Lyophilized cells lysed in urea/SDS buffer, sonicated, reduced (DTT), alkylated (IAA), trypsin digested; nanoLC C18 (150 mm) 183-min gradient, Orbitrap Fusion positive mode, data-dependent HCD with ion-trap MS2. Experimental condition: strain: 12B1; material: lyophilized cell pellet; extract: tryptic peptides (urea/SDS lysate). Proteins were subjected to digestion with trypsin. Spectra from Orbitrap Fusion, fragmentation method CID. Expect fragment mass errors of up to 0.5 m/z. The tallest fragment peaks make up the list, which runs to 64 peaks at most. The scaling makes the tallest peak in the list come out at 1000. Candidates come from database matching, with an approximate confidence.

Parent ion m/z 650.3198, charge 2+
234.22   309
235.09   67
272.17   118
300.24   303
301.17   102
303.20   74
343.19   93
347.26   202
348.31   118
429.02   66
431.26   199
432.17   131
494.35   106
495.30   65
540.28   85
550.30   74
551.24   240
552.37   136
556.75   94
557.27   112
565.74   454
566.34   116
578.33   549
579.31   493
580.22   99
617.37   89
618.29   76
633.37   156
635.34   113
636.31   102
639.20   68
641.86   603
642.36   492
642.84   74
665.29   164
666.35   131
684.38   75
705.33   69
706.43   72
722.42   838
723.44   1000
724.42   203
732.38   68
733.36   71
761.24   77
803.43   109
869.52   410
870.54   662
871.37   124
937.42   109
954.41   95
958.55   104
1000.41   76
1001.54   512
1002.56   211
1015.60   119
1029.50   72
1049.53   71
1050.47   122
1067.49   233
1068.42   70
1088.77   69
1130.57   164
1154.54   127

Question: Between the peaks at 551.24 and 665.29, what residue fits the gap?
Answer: Observed 114.05, residue mass 114.04, matched to asparagine (N).

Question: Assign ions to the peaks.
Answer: 234.22 (y2) | 272.17 (a3) | 300.24 (b3) | 347.26 (y3) | 431.26 (b4) | 494.35 (y4) | 550.30 (a5) | 551.24 (y5) | 565.74 (y10 2+) | 578.33 (b5) | 617.37 (b6-H2O) | 635.34 (b6) | 665.29 (y6) | 705.33 (y7-NH3) | 722.42 (y7) | 732.38 (b7-NH3) | 869.52 (y8) | 1000.41 (y9) | 1049.53 (b10-NH3)

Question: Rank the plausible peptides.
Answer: GLEMFGNGFLSK
ID confidence: almost certain

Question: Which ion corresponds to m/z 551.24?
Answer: You are looking at y5 at m/z 551.24, which corresponds to the last 5 residues (GFLSK), charge 1+.

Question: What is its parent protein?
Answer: Calmodulin (AB1Y20_003892, A0AB34J7Z0), residues 117 to 128.

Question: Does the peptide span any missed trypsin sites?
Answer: No missed sites.